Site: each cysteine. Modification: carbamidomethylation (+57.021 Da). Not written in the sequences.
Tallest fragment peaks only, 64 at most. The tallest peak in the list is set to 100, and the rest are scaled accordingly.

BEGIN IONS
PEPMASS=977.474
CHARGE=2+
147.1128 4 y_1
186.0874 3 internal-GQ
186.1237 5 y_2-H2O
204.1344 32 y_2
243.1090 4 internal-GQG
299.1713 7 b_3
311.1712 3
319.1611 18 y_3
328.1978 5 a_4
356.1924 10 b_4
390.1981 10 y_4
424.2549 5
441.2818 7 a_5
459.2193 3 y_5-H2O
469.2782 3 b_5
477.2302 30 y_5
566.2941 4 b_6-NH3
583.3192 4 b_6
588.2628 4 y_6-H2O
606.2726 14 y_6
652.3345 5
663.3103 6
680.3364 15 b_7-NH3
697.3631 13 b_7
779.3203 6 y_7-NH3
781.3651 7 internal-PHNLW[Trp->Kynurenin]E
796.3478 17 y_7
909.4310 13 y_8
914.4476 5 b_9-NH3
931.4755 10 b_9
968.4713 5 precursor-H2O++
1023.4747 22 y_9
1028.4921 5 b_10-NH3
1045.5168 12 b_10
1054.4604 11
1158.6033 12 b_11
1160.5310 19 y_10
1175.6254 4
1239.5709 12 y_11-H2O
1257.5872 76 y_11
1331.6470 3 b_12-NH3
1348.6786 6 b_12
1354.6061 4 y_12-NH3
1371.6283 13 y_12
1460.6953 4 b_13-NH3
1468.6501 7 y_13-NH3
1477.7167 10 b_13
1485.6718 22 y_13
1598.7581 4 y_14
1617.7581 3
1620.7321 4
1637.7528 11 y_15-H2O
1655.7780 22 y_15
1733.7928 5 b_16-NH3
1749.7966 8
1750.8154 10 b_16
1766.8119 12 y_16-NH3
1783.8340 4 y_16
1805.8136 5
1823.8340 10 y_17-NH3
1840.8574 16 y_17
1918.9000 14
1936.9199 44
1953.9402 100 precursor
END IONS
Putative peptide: IGQGLNNPHNLW[Trp->Kynurenin]ESADGK
Assignment confidence: high
Modified residues: oxidation to kynurenine on W12
Theoretical neutral mass: 1952.9341 Da
Cleavages seen: 17 of 17
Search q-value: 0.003
Protein match: YNCE-like beta-propeller domain-containing protein (NCAV_0415, A0A2K5APS5)
Protein's organism: Candidatus Nitrosocaldus
Observed mass: 1952.933 Da
Order not shown by the fragments: none

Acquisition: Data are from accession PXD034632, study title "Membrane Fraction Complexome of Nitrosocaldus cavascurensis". Sample organism: Candidatus Nitrosocaldus cavascurensis. Sample conditions: material: cell membrane fraction; medium: freshwater medium with 1 mM ammonium chloride and 1 mM pyruvate; setting: bioreactor batch culture at 68 °C, pH 7.0; extract: n-dodecyl-beta-D-maltoside solubilized membrane proteins, blue-native PAGE gel bands. The digest was prepared with trypsin. Which instrument? Q Exactive HF. The software merged each recognised isotope cluster into one peak at charge 1.